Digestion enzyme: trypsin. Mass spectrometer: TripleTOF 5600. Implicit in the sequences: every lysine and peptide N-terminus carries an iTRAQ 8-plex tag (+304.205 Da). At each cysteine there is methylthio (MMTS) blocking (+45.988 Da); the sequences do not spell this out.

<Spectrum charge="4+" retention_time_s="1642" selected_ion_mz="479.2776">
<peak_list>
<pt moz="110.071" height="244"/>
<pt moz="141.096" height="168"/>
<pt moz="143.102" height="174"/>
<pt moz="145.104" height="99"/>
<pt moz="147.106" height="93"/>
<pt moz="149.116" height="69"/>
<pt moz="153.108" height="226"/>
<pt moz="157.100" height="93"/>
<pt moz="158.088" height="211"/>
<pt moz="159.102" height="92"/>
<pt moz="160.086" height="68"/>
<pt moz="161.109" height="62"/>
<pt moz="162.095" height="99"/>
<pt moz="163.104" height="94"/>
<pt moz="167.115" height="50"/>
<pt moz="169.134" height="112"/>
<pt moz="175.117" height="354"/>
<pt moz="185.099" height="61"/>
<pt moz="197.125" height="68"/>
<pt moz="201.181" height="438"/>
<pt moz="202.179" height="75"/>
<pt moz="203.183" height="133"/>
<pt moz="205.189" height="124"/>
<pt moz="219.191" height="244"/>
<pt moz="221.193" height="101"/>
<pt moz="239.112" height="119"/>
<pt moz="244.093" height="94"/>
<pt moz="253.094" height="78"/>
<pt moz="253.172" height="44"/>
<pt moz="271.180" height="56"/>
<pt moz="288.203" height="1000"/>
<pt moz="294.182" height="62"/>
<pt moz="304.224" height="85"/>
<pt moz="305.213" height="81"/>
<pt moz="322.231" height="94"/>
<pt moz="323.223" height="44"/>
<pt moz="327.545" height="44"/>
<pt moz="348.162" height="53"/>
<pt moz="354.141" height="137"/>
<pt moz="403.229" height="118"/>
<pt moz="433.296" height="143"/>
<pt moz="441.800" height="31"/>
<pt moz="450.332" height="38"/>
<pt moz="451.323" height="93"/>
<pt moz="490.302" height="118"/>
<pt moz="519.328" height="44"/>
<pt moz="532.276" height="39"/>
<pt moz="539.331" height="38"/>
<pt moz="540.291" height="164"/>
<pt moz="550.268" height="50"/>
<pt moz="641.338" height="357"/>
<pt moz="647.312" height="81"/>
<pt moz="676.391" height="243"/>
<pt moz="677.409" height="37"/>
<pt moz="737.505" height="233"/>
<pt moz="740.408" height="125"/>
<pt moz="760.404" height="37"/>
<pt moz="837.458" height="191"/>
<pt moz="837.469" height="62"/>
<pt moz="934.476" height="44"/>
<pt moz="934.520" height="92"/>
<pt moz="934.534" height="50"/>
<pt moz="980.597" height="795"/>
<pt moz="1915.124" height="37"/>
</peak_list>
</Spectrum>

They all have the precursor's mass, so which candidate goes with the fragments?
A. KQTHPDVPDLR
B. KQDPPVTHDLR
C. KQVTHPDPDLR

(B)

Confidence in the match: 0.90
Assigned peaks:
| m/z | ion |
|---|---|
| 110.071 | H immonium |
| 175.117 | y1 |
| 239.112 | int TH |
| 244.093 | int QD |
| 253.094 | int HD |
| 271.180 | y2-NH3 |
| 288.203 | y2 |
| 294.182 | int PPV |
| 305.213 | cleaved tag |
| 354.141 | int THD |
| 403.229 | y3 |
| 433.296 | b2 2+ |
| 539.331 | b4 2+ |
| 540.291 | y4 |
| 641.338 | y5 |
| 647.312 | int PPVTHD |
| 737.505 | b1 |
| 740.408 | y6 |
| 837.458 | y7 |
| 934.520 | y8 |
| 980.597 | b3 |